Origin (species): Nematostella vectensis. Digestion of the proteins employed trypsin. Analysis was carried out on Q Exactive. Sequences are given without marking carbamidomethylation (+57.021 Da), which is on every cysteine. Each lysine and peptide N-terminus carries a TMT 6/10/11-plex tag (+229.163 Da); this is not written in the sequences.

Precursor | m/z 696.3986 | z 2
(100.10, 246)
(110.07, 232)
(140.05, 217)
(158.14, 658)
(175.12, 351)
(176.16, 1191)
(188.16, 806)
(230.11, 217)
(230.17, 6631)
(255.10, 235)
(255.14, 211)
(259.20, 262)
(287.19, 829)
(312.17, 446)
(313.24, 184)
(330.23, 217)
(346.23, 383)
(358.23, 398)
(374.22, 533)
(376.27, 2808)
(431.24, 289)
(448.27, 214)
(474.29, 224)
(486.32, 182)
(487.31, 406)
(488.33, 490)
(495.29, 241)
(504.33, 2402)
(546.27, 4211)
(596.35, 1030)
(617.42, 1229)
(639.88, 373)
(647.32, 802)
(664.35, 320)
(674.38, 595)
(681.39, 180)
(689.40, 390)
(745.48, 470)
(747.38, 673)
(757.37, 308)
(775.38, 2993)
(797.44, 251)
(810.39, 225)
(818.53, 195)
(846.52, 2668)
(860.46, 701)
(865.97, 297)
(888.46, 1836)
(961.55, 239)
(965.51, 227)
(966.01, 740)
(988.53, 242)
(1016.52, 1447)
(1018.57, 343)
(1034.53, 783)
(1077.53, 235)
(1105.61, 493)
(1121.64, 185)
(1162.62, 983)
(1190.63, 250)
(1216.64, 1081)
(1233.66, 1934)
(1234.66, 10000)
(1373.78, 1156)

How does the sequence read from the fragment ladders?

A neutral mass of 1390.783 Da follows from the precursor at m/z 696.3986 with charge 2+.

y ladder (C-terminus first), start = water + proton (19.018):
y1 376.27: +357.25 = K(+229.16)
y2 504.33: +128.06 = Q
y3 617.42: +113.09 = L/I
y4 745.48: +128.06 = Q
y5 846.52: +101.04 = T
y6 961.55: +115.03 = D
y7 1018.57: +57.02 = G
y8 1105.61: +87.04 = S
Last y ion to whole peptide (MH+): 286.18 = G with the terminal +229.16

b-ion series, N-terminus onward, starting at 1.007 (a proton):
b1 287.19: +286.18 = G with the terminal +229.16
b2 374.22: +87.03 = S
b3 431.24: +57.02 = G
b4 546.27: +115.03 = D
b5 647.32: +101.05 = T
b6 775.38: +128.06 = Q
b7 888.46: +113.08 = L/I
b8 1016.52: +128.06 = Q
From the last b ion up to MH+ less water: 357.26 = K(+229.16)

The peptide that matches is GSGDTQIQK, with a calculated mass of 1390.782 Da. The steps do not tell L from I, so the letters chosen there are not shown by the ladders.

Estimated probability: 99%
Annotated peaks: 230.11 = internal TQ | 230.17 = whole tag | 259.20 = a1 | 287.19 = b1 | 346.23 = a2 | 374.22 = b2 | 376.27 = y1 | 431.24 = b3 | 486.32 = y2-H2O | 487.31 = y2-NH3 | 504.33 = y2 | 546.27 = b4 | 617.42 = y3 | 647.32 = b5 | 745.48 = y4 | 747.38 = a6 | 757.37 = b6-H2O | 775.38 = b6 | 846.52 = y5 | 860.46 = a7 | 888.46 = b7 | 961.55 = y6 | 988.53 = a8 | 1016.52 = b8 | 1018.57 = y7 | 1105.61 = y8